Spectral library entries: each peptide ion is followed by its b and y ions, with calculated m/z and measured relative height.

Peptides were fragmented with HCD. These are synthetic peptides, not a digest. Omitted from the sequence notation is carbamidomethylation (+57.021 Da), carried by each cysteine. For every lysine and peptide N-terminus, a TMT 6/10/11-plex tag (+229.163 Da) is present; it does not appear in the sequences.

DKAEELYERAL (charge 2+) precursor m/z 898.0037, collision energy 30
345.197; 21.0 (b1) | 359.240; 18.0 (y3) | 516.292; 8.0 (b5(2+)) | 572.834; 10.0 (b6(2+)) | 651.346; 6.0 (y5) |
654.366; 9.0 (b7(2+)) | 702.455; 5.0 (b2) | 718.887; 14.0 (b8(2+)) | 725.909; 100.0 (y10(2+)) | 764.430; 18.0 (y6) |
773.492; 4.0 (b3) | 796.938; 42.0 (b9(2+)) | 832.456; 19.0 (b10(2+)) | 893.473; 14.0 (y7) | 902.535; 10.0 (b4) |
1031.577; 13.0 (b5) | 1093.552; 6.0 (y9) | 1144.661; 4.0 (b6) | 1307.725; 5.0 (b7) | 1436.767; 7.0 (b8) |
1450.810; 6.0 (y10)

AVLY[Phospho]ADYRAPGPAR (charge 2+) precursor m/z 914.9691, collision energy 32
175.119; 24.0 (y1) | 301.207; 50.0 (b1) | 343.209; 7.0 (y3) | 400.230; 5.0 (y4) | 400.276; 53.0 (b2) |
444.246; 4.0 (y8(2+)) | 497.283; 43.0 (y5) | 513.360; 31.0 (b3) | 568.320; 25.0 (y6) | 631.313; 5.0 (b8(2+)) |
666.831; 3.0 (b9(2+)) | 724.421; 3.0 (y7) | 756.389; 13.0 (b4) | 764.869; 6.0 (y13(2+)) | 827.427; 18.0 (b5) |
827.913; 9.0 (b13(2+)) | 887.485; 89.0 (y8) | 942.453; 100.0 (b6) | 1002.512; 4.0 (y9) | 1073.549; 5.0 (y10) |
1105.517; 3.0 (b7) | 1261.618; 6.0 (b8) | 1316.578; 5.0 (y11) | 1332.655; 9.0 (b9) | 1429.662; 8.0 (y12) |
1528.731; 5.0 (y13) | 1654.819; 5.0 (b13)

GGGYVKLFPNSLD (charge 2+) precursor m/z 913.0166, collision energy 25
287.192; 2.0 (b1) | 344.213; 2.0 (b2) | 401.235; 1.0 (b3) | 510.816; 9.0 (b6(2+)) | 545.257; 47.0 (y5) |
564.298; 4.0 (b4) | 567.358; 17.0 (b7(2+)) | 640.892; 92.0 (b8(2+)) | 663.366; 7.0 (b5) | 689.418; 3.0 (b9(2+)) |
692.325; 14.0 (y6) | 746.440; 25.0 (b10(2+)) | 789.956; 38.0 (b11(2+)) | 805.409; 4.0 (y7) | 846.498; 100.0 (b12(2+)) |
1020.624; 8.0 (b6) | 1133.708; 14.0 (b7) | 1162.667; 5.0 (y8) | 1261.735; 3.0 (y9) | 1280.777; 33.0 (b8)

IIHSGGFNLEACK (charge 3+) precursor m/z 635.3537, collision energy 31
268.657; 7.0 (y2(2+)) | 297.202; 31.0 (b3(2+)) | 304.175; 1.0 (y3(2+)) | 340.718; 20.0 (b4(2+)) | 343.254; 29.0 (b1) |
369.229; 26.0 (b5(2+)) | 376.276; 39.0 (y1) | 397.740; 100.0 (b6(2+)) | 456.338; 57.0 (b2) | 471.274; 23.0 (b7(2+)) |
528.295; 87.0 (b8(2+)) | 536.306; 48.0 (y2) | 584.837; 14.0 (b9(2+)) | 593.397; 30.0 (b3) | 607.344; 72.0 (y3)

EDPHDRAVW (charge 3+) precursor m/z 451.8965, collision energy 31
205.097; 7.0 (y1) | 359.213; 7.0 (b1) | 392.198; 25.0 (y6(2+)) | 440.725; 20.0 (y7(2+)) | 474.240; 100.0 (b2) |
490.243; 2.0 (b6(2+)) | 525.762; 3.0 (b7(2+)) | 531.304; 5.0 (y4) | 571.292; 2.0 (b3) | 575.296; 2.0 (b8(2+)) |
646.331; 23.0 (y5) | 783.390; 21.0 (y6)

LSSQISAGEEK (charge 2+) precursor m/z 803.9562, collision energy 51
343.254; 100.0 (b1) | 376.276; 32.0 (y1) | 430.286; 76.0 (b2) | 505.318; 13.0 (y2) | 517.318; 53.0 (b3) |
634.361; 2.0 (y3) | 645.377; 46.0 (b4) | 691.382; 6.0 (y4) | 758.461; 7.0 (b5) | 762.419; 3.0 (y5) |
845.493; 5.0 (b6) | 849.452; 3.0 (y6)

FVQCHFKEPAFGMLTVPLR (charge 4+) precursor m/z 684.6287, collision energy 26
175.119; 11.4 (y1) | 193.132; 2.9 (y3(2+)) | 349.732; 2.9 (y6(2+)) | 377.239; 2.9 (b1) | 385.256; 42.8 (y3) |
451.231; 25.7 (b5(2+)) | 469.265; 20.0 (b7(3+)) | 476.307; 5.7 (b2) | 484.324; 22.9 (y4) | 512.280; 82.9 (b8(3+)) |
524.765; 11.4 (b6(2+)) | 544.630; 17.1 (b9(3+)) | 568.310; 60.0 (b10(3+)) | 585.372; 100.0 (y5) | 601.342; 5.7 (y11(2+)) |
604.366; 14.3 (b3) | 617.332; 40.0 (b11(3+)) | 636.339; 94.3 (b12(3+)) | 658.039; 2.9 (y15(3+)) | 680.020; 60.0 (b13(3+)) |
698.456; 51.4 (y6) | 703.394; 8.6 (b7(2+)) | 717.714; 37.1 (b14(3+)) | 751.397; 8.6 (b15(3+)) | 764.396; 20.0 (b4) |
767.916; 34.3 (b8(2+)) | 784.420; 5.7 (b16(3+)) | 829.496; 14.3 (y7) | 844.492; 28.6 (y13(2+)) | 851.961; 17.1 (b10(2+)) |
886.518; 45.7 (y8) | 901.455; 2.9 (b5) | 918.026; 31.4 (y14(2+)) | 925.495; 11.4 (b11(2+)) | 954.006; 22.9 (b12(2+)) |
986.556; 8.6 (y15(2+)) | 1019.526; 22.9 (b13(2+)) | 1033.586; 22.9 (y9) | 1076.068; 2.9 (b14(2+)) | 1104.623; 8.6 (y10) |
1201.676; 25.7 (y11) | 1330.719; 2.9 (y12)

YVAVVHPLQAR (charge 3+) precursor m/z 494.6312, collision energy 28
175.119; 3.0 (y1) | 292.679; 18.0 (y5(2+)) | 361.209; 17.0 (y6(2+)) | 374.215; 4.0 (y3) | 393.234; 2.0 (b1) |
410.743; 2.0 (y7(2+)) | 449.771; 23.0 (b6(2+)) | 487.299; 6.0 (y4) | 492.302; 3.0 (b2) | 498.297; 1.0 (b7(2+)) |
563.339; 16.0 (b3) | 584.352; 100.0 (y5) | 618.869; 1.0 (b9(2+)) | 654.387; 1.0 (b10(2+)) | 662.407; 36.0 (b4) |
721.410; 12.0 (y6) | 761.476; 54.0 (b5) | 820.479; 2.0 (y7) | 898.535; 3.0 (b6)